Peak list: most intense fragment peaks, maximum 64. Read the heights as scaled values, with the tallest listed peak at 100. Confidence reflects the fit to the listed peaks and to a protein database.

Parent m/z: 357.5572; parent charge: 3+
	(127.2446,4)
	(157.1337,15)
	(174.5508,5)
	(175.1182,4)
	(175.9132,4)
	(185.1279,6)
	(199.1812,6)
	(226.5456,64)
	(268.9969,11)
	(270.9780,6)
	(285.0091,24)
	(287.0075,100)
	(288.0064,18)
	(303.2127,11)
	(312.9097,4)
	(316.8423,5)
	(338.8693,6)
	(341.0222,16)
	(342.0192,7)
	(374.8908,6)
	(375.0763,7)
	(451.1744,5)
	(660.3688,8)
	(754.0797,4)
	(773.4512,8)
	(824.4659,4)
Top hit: LALLELDKR, probability 0.90
Elemental formula: C48H87N13O14 | Theoretical neutral mass: 1069.6495 Da | Mass error: +0.2 ppm | Cleavages seen: 5 of 8
Fragment ions: a2 157.1337 | y1 175.1182 | b2 185.1279 | y2 303.2127 | y5 660.3688 | y6 773.4512

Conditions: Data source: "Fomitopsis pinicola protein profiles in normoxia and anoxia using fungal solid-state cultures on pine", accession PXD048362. The analysed material came from Fomitopsis pinicola. Digestion protease: trypsin. Instrument = Orbitrap Exploris 480.